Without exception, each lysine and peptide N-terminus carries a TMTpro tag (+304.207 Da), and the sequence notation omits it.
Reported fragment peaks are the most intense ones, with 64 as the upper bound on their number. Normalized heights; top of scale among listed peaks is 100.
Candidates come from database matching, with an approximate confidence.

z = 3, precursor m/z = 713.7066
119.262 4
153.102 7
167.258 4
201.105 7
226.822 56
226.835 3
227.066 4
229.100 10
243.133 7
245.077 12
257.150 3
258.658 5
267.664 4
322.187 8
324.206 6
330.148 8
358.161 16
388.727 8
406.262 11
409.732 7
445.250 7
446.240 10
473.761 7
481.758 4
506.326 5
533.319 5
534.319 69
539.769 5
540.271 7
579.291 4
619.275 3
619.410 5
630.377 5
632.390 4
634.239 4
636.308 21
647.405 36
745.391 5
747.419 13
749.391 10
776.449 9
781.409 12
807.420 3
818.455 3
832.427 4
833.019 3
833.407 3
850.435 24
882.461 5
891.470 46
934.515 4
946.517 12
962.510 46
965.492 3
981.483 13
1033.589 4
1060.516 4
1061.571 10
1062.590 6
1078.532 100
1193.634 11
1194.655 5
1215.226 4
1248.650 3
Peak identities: 322.187 = y2; 579.291 = y4; 636.308 = y5; 749.391 = y6; 850.435 = y7; 981.483 = y8; 1078.532 = y9; 539.769 = y9²⁺; 1248.650 = y11; 406.262 = b1; 534.319 = b2; 647.405 = b3; 776.449 = b4; 891.470 = b5; 962.510 = b6; 1061.571 = b7; 619.275 = y5-NH3; 832.427 = y7-H2O; 833.407 = y7-NH3; 1060.516 = y9-H2O; 630.377 = b3-NH3; 506.326 = a2; 619.410 = a3; 934.515 = a6; 1033.589 = a7; 201.105 = internal-PM-CO; 229.100 = internal-PM; 243.133 = internal-LQ(deam); 245.077 = internal-Q(deam)D; 330.148 = internal-PMT; 358.161 = internal-LQ(deam)D; 540.271 = y9²⁺ iso1
Candidates, best first:
  TQLQ(deam)DAVPMTLGQEFR | 99%
Mods: deamidation on Q4
Chemical formula: C87[13C]7H152N22[15N]2O30S
Calculated monoisotopic mass: 2138.1002 Da
Precursor mass error: -1.1 ppm
Share of listed intensity explained: 69%
Cleavages seen: 13 of 15
Precursor neutral mass: 2138.098 Da
Residues whose order the peaks leave open: Q13-E14, F15-R16

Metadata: Proteolysis was carried out with trypsin. The data come from Orbitrap Fusion Lumos.